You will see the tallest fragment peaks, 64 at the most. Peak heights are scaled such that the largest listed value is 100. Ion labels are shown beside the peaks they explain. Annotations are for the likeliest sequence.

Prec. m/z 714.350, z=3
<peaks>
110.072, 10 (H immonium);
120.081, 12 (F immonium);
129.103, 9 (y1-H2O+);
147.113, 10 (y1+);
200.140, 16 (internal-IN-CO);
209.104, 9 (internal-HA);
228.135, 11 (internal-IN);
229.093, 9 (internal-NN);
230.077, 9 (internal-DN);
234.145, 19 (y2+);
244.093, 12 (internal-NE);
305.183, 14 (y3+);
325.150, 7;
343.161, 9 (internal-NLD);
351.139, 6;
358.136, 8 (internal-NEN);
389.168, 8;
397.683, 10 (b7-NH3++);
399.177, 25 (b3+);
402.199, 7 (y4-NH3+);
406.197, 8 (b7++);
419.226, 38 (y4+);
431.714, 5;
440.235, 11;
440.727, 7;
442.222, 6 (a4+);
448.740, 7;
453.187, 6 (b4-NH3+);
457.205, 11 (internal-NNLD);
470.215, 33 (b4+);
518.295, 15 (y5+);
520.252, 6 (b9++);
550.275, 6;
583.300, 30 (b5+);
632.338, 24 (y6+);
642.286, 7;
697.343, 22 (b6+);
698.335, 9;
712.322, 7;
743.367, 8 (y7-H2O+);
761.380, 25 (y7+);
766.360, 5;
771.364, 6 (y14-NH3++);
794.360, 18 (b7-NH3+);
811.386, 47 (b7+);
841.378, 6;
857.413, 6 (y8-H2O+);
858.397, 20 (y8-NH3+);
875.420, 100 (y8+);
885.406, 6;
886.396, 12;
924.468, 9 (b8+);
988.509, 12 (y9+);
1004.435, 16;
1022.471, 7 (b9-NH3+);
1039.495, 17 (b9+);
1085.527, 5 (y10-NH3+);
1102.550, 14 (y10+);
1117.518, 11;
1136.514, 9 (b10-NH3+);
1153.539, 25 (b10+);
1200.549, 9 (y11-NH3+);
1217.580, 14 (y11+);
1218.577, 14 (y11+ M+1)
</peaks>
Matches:
1. FNHAINNLDNINENVNASK 0.99
Modifications: none; Formula: C90H141N29O32; Calculated monoisotopic mass: 2140.0297 Da; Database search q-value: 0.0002; From protein: Flagellin C (flaC, P0C6C5); Protein positions: 315-333; Order not fixed by the main ion series: F1-H3

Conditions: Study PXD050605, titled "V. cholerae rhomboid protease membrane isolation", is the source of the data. The sample analysed here came from Vibrio cholerae O1 biovar El Tor str. N16961. Sample details: strain: N16961; material: membrane fraction; fraction: gel band 10. Digestion protease: trypsin. Measurements were performed with Orbitrap Fusion Lumos as the instrument.